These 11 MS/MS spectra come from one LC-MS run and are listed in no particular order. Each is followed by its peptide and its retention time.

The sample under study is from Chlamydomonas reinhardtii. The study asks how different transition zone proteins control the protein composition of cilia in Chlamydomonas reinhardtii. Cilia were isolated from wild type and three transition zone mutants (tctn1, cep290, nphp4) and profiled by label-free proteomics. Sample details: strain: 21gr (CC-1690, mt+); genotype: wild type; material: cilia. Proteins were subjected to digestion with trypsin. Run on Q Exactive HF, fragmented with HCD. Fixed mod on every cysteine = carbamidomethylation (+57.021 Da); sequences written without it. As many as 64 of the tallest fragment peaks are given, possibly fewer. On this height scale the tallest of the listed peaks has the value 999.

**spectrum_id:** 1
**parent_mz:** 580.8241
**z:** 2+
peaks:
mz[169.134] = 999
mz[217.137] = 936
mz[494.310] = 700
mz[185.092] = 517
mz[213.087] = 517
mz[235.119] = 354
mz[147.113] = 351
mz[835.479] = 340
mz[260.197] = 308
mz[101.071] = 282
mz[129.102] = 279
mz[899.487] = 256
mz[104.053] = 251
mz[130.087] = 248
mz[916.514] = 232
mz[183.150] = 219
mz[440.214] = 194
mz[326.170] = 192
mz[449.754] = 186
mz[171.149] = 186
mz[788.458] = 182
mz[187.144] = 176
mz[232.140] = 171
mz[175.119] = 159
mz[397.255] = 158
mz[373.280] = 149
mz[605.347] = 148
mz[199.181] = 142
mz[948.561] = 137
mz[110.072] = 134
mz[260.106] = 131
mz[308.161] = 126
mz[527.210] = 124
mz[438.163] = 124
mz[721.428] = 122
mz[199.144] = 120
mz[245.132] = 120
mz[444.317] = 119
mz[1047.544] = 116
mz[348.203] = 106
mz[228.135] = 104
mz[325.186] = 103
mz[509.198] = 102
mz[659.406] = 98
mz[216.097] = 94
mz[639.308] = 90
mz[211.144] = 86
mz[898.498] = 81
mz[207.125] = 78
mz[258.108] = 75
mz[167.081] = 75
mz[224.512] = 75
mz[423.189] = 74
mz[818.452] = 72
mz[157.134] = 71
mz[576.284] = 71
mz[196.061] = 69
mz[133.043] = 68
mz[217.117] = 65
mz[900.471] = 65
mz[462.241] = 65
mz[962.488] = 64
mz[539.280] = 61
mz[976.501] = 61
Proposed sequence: DPLNVQPHLK (prob. 0.99)
Peak identities: 101.071 Q immonium; 110.072 H immonium; 129.102 y1-H2O; 130.087 y1-NH3; 147.113 y1; 185.092 a2; 213.087 b2; 260.197 y2; 308.161 b3-H2O; 325.186 PLN internal; 326.170 b3; 348.203 PHL internal; 397.255 y3; 423.189 b4-NH3; 440.214 b4; 494.310 y4; 539.280 b5; 721.428 y6; 818.452 y7-NH3; 835.479 y7; 948.561 y8
Recorded at 44.2 min

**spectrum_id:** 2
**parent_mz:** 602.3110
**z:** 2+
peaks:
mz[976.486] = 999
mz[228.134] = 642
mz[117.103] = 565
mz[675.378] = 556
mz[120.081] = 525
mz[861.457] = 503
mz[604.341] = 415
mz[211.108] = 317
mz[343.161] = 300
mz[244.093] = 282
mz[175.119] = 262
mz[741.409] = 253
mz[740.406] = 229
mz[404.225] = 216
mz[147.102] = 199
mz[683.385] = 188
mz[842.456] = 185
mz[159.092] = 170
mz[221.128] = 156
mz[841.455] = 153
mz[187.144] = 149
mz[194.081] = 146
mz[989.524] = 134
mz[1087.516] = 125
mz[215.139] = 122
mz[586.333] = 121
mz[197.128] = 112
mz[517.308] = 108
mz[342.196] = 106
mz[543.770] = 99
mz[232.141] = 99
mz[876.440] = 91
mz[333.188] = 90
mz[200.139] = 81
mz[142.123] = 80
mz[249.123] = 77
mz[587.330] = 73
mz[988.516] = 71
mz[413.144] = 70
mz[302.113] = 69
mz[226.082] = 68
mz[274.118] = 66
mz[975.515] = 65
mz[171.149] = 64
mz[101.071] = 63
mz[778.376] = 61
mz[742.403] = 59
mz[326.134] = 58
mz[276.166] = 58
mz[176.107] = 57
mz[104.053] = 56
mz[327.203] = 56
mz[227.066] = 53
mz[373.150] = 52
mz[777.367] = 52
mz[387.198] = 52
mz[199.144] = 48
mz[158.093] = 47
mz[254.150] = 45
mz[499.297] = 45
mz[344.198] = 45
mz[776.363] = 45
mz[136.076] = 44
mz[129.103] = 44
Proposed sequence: VQDWASIAGTR (prob. 0.99)
Peak identities: 101.071 Q immonium; 158.093 y1-NH3; 159.092 W immonium; 175.119 y1; 200.139 a2; 211.108 b2-NH3; 228.134 b2; 244.093 QD internal; 274.118 DW-CO internal; 276.166 y2; 302.113 DW internal; 326.134 b3-NH3; 333.188 y3; 343.161 b3; 373.150 DWA internal; 387.198 y4-NH3; 404.225 y4; 499.297 y5-H2O; 517.308 y5; 543.770 y10-H2O²⁺; 586.333 y6-H2O; 604.341 y6; 675.378 y7; 861.457 y8; 976.486 y9; 1087.516 y10-NH3
Recorded at 66.7 min

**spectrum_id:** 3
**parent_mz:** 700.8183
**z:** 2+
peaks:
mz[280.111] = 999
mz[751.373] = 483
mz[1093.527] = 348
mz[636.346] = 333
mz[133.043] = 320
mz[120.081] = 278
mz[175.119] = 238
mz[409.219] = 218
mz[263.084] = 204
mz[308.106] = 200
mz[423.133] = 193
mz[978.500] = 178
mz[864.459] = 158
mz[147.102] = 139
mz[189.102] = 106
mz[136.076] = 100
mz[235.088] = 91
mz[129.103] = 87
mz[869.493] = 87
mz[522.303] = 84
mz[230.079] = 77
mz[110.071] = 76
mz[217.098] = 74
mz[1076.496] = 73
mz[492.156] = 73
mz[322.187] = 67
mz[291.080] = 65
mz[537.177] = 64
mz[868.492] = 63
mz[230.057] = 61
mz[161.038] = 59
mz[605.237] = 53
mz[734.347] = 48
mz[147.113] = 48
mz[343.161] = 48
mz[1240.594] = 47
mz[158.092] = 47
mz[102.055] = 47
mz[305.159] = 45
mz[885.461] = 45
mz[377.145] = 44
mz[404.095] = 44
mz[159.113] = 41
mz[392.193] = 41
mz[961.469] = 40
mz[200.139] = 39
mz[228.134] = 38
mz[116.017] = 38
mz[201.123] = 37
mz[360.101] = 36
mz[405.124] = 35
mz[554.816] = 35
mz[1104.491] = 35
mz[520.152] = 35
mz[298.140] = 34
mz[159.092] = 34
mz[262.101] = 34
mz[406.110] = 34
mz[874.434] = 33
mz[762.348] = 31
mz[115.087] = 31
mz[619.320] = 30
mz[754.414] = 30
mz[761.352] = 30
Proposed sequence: CFDNIDNLSFR (prob. 0.99)
Peak identities: 120.081 F immonium; 133.043 a1; 158.092 y1-NH3; 175.119 y1; 200.139 NI-CO internal; 201.123 LS internal; 228.134 NI internal; 230.079 DN internal; 280.111 a2; 305.159 y2-NH3; 308.106 b2; 322.187 y2; 343.161 DNI internal; 377.145 FDN internal; 392.193 y3-NH3; 405.124 b3-H2O; 409.219 y3; 423.133 b3; 520.152 b4-NH3; 522.303 y4; 537.177 b4; 619.320 y5-NH3; 636.346 y5; 734.347 y6-NH3; 751.373 y6; 864.459 y7; 961.469 y8-NH3; 978.500 y8; 1076.496 y9-NH3; 1093.527 y9; 1240.594 y10
Recorded at 107.6 min

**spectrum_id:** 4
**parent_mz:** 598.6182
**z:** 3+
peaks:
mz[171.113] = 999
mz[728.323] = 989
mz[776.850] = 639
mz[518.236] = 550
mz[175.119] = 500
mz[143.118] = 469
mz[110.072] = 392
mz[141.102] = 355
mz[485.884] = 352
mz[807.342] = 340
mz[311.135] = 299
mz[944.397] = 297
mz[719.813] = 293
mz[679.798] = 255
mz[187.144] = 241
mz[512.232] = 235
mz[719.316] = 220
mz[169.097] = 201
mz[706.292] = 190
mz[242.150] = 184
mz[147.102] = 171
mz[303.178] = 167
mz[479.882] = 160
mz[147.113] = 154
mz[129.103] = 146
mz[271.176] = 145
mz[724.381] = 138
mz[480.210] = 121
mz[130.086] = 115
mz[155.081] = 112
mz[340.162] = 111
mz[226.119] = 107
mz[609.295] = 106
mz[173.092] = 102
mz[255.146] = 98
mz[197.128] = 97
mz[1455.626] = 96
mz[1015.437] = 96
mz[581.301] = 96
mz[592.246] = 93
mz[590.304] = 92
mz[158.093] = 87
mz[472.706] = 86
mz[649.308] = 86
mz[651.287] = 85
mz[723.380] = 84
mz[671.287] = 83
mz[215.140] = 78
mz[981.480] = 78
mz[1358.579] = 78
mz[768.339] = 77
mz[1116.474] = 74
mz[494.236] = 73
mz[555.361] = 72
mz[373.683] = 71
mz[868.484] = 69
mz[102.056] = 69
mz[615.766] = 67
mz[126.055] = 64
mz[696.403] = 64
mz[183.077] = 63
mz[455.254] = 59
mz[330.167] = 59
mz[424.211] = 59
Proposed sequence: VAAPPGANTAHTNCEGAR (prob. 0.99)
Peak identities: 102.056 E immonium; 110.072 H immonium; 141.102 AP-CO internal; 143.118 a2; 155.081 PG internal; 158.093 y1-NH3; 169.097 AP internal; 171.113 b2; 173.092 TA internal; 175.119 y1; 226.119 PGA internal; 242.150 b3; 303.178 y3; 340.162 PGAN internal; 472.706 y8²⁺; 518.236 y15³⁺; 592.246 y5; 615.766 y11²⁺; 651.287 y12²⁺; 671.287 y13-NH3²⁺; 679.798 y13²⁺; 706.292 y6; 719.316 y14-H2O²⁺; 719.813 y14-NH3²⁺; 728.323 y14²⁺; 768.339 y15-NH3²⁺; 776.850 y15²⁺; 807.342 y7; 944.397 y8; 1015.437 y9; 1116.474 y10; 1358.579 y13; 1455.626 y14
Recorded at 8.9 min

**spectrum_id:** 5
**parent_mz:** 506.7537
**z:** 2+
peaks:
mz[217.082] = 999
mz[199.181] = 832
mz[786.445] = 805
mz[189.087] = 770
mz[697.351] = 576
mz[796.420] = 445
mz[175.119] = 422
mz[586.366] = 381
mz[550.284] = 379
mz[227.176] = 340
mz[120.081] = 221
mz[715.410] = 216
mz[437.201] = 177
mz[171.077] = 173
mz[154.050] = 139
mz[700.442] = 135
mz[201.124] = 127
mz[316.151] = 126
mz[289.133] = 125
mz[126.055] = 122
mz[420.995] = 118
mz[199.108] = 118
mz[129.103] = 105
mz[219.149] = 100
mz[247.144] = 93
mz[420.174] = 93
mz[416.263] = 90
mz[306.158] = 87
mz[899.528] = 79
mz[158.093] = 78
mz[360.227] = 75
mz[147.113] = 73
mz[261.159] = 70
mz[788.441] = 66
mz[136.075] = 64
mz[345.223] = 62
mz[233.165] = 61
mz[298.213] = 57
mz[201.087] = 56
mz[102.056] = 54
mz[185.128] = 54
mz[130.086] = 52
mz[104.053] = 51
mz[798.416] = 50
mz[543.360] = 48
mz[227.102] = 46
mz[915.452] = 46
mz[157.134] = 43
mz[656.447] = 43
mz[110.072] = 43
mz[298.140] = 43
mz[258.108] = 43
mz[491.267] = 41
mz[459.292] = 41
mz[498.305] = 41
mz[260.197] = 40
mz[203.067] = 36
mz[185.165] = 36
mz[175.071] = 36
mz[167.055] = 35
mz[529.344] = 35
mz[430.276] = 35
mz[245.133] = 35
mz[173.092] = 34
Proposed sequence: SEVFLMMR (prob. 0.99)
Peak identities: 102.056 E immonium; 104.053 M immonium; 120.081 F immonium; 158.093 y1-NH3; 175.119 y1; 189.087 a2; 217.082 b2; 219.149 VF-CO internal; 233.165 FL-CO internal; 245.133 LM internal; 247.144 VF internal; 261.159 FL internal; 289.133 y2-NH3; 298.140 b3-H2O; 306.158 y2; 316.151 b3; 360.227 VFL internal; 420.174 y3-NH3; 437.201 y3; 491.267 VFLM internal; 550.284 y4; 697.351 y5; 796.420 y6
Recorded at 95.3 min

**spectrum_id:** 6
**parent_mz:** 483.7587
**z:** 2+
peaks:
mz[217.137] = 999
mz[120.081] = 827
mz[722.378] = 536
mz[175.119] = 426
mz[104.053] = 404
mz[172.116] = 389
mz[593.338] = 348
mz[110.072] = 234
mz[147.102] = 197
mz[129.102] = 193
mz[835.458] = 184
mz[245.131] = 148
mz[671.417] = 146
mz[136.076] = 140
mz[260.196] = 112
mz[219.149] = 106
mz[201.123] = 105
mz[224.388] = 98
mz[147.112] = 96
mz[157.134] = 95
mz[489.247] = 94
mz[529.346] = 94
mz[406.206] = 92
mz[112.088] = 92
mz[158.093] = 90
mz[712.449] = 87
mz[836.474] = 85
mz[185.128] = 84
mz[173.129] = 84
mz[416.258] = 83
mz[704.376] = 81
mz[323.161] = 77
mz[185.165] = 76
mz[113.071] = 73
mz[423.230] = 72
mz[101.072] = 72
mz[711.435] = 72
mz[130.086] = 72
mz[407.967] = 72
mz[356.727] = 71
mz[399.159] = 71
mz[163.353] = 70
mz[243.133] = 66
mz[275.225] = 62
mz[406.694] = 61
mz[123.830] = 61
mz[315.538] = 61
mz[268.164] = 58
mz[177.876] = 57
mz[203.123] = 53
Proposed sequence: MLEGLFTR (prob. 0.98)
Peak identities: 104.053 M immonium; 112.088 R-NH3 immonium; 120.081 F immonium; 158.093 y1-NH3; 175.119 y1; 217.137 a2; 243.133 LE internal; 245.131 b2; 406.206 y3-NH3; 423.230 y3; 593.338 y5; 704.376 y6-H2O; 722.378 y6; 835.458 y7
Recorded at 94.1 min

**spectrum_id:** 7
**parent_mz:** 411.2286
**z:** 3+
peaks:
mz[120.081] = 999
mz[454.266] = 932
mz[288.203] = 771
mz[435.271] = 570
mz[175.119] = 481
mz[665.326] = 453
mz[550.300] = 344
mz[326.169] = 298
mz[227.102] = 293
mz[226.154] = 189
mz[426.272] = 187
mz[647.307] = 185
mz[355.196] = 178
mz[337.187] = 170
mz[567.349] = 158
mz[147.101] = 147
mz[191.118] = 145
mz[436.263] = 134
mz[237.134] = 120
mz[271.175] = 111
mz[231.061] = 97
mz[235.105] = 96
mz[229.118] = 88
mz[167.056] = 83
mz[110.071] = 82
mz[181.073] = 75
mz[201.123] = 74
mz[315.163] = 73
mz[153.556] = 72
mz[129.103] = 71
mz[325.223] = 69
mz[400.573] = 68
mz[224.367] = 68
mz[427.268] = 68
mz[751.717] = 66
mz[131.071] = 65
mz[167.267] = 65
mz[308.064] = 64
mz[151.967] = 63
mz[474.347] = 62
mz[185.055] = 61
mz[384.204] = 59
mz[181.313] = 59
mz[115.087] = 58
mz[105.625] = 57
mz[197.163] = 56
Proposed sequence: KPEVIDDFLR (prob. 0.99)
Peak identities: 120.081 F immonium; 175.119 y1; 201.123 EV-CO internal; 226.154 b2; 227.102 PE internal; 229.118 EV internal; 231.061 DD internal; 271.175 y2-NH3; 288.203 y2; 326.169 PEV internal; 337.187 b3-H2O; 355.196 b3; 426.272 a4; 435.271 y3; 454.266 b4; 550.300 y4; 567.349 b5; 647.307 y5-H2O; 665.326 y5
Recorded at 86.9 min

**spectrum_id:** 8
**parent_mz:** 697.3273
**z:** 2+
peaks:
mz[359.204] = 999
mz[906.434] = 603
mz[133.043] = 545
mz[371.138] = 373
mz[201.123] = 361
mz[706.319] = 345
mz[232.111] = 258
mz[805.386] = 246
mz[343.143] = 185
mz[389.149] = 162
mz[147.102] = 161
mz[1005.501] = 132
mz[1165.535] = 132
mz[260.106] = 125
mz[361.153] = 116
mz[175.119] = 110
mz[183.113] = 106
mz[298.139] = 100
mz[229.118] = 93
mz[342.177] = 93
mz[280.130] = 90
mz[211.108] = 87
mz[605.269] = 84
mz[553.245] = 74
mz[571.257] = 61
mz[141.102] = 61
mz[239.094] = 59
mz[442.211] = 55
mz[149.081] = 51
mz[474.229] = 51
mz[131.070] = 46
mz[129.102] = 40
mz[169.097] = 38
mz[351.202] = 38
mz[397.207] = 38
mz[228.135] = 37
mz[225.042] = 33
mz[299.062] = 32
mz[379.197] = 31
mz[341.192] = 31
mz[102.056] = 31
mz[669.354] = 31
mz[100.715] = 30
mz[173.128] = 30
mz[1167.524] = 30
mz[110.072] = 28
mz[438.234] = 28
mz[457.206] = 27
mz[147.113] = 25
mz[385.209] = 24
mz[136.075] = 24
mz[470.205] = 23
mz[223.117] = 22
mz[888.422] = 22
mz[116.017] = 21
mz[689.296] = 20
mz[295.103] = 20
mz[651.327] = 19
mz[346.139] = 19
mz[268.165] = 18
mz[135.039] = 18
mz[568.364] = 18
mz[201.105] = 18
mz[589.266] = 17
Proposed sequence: EVCVTVTMDPSR (prob. 0.99)
Peak identities: 102.056 a1; 133.043 C(cam) immonium; 175.119 y1; 201.123 a2; 211.108 b2-H2O; 229.118 b2; 232.111 VC-CO internal; 260.106 VC internal; 341.192 y3-H2O; 342.177 y3-NH3; 359.204 y3; 361.153 a3; 371.138 b3-H2O; 389.149 b3; 457.206 y4-NH3; 470.205 b4-H2O; 474.229 y4; 571.257 b5-H2O; 589.266 b5; 605.269 y5; 689.296 y6-NH3; 706.319 y6; 805.386 y7; 888.422 y8-H2O; 906.434 y8; 1005.501 y9; 1165.535 y10
Recorded at 67.3 min

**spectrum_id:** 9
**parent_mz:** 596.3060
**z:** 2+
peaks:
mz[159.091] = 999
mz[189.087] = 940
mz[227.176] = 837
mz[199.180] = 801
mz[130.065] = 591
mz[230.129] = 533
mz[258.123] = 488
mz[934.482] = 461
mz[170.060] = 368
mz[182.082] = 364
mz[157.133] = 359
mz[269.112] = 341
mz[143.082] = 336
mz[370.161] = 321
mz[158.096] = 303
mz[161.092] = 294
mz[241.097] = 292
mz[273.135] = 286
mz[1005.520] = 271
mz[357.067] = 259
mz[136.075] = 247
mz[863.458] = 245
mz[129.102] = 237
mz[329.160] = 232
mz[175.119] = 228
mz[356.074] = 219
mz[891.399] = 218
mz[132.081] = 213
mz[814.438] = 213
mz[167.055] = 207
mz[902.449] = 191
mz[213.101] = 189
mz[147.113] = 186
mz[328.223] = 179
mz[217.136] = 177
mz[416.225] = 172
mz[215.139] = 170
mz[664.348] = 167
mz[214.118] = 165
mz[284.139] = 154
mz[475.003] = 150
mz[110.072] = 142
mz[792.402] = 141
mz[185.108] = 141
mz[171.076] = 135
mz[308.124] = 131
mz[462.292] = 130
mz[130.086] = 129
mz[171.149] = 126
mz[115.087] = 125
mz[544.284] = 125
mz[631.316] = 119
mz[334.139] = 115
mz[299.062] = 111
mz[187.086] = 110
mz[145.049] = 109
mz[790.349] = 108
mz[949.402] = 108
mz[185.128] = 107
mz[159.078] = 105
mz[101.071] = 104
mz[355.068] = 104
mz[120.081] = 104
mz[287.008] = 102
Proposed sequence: WAAAQSDTTLK (prob. 0.99)
Peak identities: 101.071 Q immonium; 129.102 y1-H2O; 130.086 y1-NH3; 147.113 y1; 159.091 W immonium; 214.118 AAA internal; 230.129 a2; 258.123 b2; 329.160 b3; 462.292 y4; 664.348 y6; 792.402 y7; 934.482 y9; 1005.520 y10
Recorded at 27.2 min

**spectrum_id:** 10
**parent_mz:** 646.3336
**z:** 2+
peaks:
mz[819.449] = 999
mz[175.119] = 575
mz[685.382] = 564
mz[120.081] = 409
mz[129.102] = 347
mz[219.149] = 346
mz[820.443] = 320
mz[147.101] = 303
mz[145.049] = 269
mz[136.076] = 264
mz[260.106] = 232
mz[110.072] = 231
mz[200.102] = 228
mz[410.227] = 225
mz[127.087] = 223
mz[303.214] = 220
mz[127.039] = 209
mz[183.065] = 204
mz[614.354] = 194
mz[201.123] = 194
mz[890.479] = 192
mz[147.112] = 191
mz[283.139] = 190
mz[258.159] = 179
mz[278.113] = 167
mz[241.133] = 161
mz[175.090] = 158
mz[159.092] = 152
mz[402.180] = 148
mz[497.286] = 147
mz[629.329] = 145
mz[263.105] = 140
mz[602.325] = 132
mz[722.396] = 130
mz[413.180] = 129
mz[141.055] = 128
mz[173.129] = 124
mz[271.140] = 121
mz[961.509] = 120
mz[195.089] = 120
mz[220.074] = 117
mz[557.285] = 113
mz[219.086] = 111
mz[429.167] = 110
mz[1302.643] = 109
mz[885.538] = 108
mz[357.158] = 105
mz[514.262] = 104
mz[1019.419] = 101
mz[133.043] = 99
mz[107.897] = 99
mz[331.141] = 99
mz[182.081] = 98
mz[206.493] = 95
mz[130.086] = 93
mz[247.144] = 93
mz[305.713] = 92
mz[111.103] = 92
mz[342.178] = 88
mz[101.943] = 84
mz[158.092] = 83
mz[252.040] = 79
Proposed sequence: AMGAAAPPQPPQR (prob. 0.99)
Peak identities: 158.092 y1-NH3; 175.090 a2; 175.119 y1; 200.102 GAA internal; 260.106 b3; 271.140 GAAA internal; 331.141 b4; 402.180 b5; 410.227 y7²⁺; 497.286 y4; 722.396 y6; 819.449 y7; 890.479 y8; 961.509 y9
Recorded at 24.7 min

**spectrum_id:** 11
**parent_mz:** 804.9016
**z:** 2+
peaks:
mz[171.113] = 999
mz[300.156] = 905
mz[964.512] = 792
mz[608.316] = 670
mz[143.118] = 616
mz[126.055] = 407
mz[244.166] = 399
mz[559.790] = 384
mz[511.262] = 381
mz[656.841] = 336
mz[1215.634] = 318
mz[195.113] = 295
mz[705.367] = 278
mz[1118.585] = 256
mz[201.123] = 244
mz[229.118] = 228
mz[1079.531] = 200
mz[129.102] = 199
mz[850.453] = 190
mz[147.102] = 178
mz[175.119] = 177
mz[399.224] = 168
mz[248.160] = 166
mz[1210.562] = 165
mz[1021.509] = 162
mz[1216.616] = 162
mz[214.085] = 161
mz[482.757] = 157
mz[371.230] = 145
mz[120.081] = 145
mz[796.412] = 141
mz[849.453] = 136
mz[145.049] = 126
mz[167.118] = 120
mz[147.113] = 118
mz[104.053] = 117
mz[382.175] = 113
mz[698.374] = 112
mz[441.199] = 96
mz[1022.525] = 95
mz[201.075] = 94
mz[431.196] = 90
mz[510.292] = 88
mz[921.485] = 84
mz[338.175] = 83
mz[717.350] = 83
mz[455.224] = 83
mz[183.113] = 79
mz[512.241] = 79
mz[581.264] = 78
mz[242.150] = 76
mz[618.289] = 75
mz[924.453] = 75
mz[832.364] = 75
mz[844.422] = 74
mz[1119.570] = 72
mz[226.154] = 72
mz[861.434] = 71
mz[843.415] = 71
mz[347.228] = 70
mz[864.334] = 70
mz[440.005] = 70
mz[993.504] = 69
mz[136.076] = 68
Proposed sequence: AVEVMDPATGQYVTK (prob. 0.99)
Peak identities: 104.053 M immonium; 129.102 y1-H2O; 136.076 Y immonium; 143.118 a2; 147.113 y1; 171.113 b2; 248.160 y2; 300.156 b3; 347.228 y3; 371.230 a4; 399.224 b4; 455.224 PATGQ internal; 482.757 y9²⁺; 510.292 y4; 618.289 PATGQY internal; 796.412 y7; 849.453 y8-H2O; 964.512 y9; 1079.531 y10; 1210.562 y11
Recorded at 78.8 min